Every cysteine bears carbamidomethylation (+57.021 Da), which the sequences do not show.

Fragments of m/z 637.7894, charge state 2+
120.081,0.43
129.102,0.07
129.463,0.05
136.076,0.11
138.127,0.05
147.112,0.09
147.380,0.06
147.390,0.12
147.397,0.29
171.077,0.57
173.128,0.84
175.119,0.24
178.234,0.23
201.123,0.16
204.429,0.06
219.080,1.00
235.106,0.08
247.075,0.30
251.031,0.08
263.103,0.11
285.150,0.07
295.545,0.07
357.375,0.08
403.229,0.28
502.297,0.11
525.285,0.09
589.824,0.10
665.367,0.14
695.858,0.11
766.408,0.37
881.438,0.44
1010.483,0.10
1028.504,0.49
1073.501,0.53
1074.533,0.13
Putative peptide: DMFDTYVNAAK
Confidence: very strong, 99%
Mods: none; Chemical formula: C56H83N13O19S; Mass error: -0.5 ppm; Matched intensity: 52%; Backbone bonds with an ion: 7 of 10; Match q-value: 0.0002; Measured neutral mass: 1273.564 Da
Peak assignments: 147.112: y1 +K, 403.229: y4 +NAA, 502.297: y5 +V, 665.367: y6 +Y, 766.408: y7 +T, 881.438: y8 +D, 1028.504: y9 +F, 247.075: b2 +DM, 129.102: y1-H2O, 201.123: y2-NH3, 219.080: a2, 235.106: internal FD-CO, 263.103: internal FD, 120.081: Imm-F, 136.076: Imm-Y

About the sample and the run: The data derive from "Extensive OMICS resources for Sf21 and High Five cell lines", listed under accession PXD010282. Species listed for the study: Spodoptera frugiperda and Trichoplusia ni. Sample conditions: strain: High Five; material: cells; extract: tryptic peptides, high pH reversed-phase prefractionated; method: MaxQuant Andromeda peak list, HCD FTMS. Digestion enzyme: trypsin. Charge deconvolution was applied to those fragments whose charge was readable.